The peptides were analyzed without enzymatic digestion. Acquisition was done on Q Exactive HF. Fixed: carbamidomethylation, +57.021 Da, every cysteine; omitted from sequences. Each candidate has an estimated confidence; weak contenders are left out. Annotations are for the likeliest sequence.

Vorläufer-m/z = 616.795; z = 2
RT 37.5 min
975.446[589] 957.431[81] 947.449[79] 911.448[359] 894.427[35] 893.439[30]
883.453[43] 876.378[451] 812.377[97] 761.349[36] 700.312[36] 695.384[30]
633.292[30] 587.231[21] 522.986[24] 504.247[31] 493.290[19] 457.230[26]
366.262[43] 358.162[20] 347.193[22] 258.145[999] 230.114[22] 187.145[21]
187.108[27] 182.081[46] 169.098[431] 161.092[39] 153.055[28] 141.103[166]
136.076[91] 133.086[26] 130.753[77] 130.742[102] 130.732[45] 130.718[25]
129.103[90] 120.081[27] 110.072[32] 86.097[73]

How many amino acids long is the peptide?
Residue count: 11.

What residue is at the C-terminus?
Alanine (A)

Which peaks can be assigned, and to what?
mz,ion
161.092,y2 +AA
258.145,y3 +P
504.247,b4
633.292,b5 +E
761.349,b6 +Q
876.378,b7 +D
975.446,b8 +V
812.377,b7-CH4SO
911.448,b8-CH4SO
957.431,b8-H2O
947.449,a8
141.103,internal PA-CO
169.098,internal PA
358.162,internal LDE
86.097,imm L/I

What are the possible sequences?
KM[Oxidation]LDEQDVPAA
P(correct): 99%

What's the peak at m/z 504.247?
It is b4 at m/z 504.247: the first 4 residues (KMLD), charge 1+.

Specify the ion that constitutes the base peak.
m/z 258.145, ion y3, the last 3 residues (PAA), charge 1+.

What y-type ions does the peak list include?
y2 and y3.